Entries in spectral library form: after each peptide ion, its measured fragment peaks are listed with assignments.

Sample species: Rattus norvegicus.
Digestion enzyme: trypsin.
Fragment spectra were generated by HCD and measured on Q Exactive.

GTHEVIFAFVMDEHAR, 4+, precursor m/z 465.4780
147.1124 6
155.0811 8
155.1173 8
167.0191 31
175.1185 22 (y1)
183.1486 44
191.1172 37
199.1798 23
201.1226 6
203.1205 10
211.1428 11
219.1121 33
219.1479 37
226.1174 14
227.1746 6
235.1075 6
244.1640 8
246.1553 10 (y2)
247.1436 12
251.1218 8
261.1567 5
267.1081 10
288.2021 69
296.1343 11 (b3)
305.1710 15
311.2072 8
314.1460 7 (y5++)
341.2271 6
343.1943 9
366.1793 12 (internal FAF)
379.6642 21 (y6++)
383.2137 20 (y3)
400.2260 8
400.7268 31
403.2290 12
425.1764 40 (b4)
429.1947 17 (y7++)
462.2408 7
494.2451 6 (y4-H2O)
496.2520 11 (a5)
502.7329 6 (y8++)
512.2559 43 (y4)
523.3733 9
524.2451 46 (b5)
538.2590 9
551.3643 18
575.3293 11
589.3072 49
590.3101 68
627.2819 62 (y5)
637.3324 18 (b6)
650.3515 11
671.3121 8
686.3610 6
702.3884 15
703.3886 63
713.3648 11
758.3218 100 (y6)
779.3596 6
784.3970 7 (b7)
797.4156 6
800.4467 14
857.3849 34 (y7)
1004.4558 9 (y8)
Estimated confidence: very high

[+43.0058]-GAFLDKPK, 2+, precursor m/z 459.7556
144.0765 2 (a2)
147.1126 15 (y1)
149.0446 1
167.0557 2
172.0715 33 (b2)
173.1283 2
175.1189 9
191.1175 18 (internal AF-CO)
191.1324 2
201.1223 1
219.1120 8 (internal AF)
219.1483 6
223.1338 2
225.0425 6
226.1191 15
226.1543 23 (y2-H2O)
231.1131 2
233.1643 27 (internal FL-CO)
239.0941 3
244.1288 23 (internal DK)
244.1650 74 (y2)
261.1610 6 (internal FL)
262.1609 2
266.1602 2
274.1181 2
276.1334 6
284.1716 2
288.2006 2
291.1447 15 (a3)
299.0609 3
319.1388 24 (b3)
327.6817 1
339.2047 3
354.2491 3 (y3-H2O)
357.2119 7 (internal LDK)
372.2601 35 (y3)
374.2224 33 (y6++)
376.1843 14 (internal FLD)
409.7417 3 (y7++)
410.2419 3 (y7++ isotope)
432.2232 2 (b4)
438.2501 12
451.2403 4 (precursor-NH3++)
469.2769 4 (y4-H2O)
471.2634 3
487.2867 75 (y4)
487.3574 3
489.7531 3
504.2848 3
534.3099 2
547.3018 2
554.2783 2
582.3596 3 (y5-H2O)
583.3565 3
589.7926 7
600.3705 100 (y5)
607.3577 2
619.3427 2
638.3150 3
672.3764 2
674.0020 2
676.3419 2
747.4379 48 (y6)
818.4714 7 (y7)
Estimated confidence: high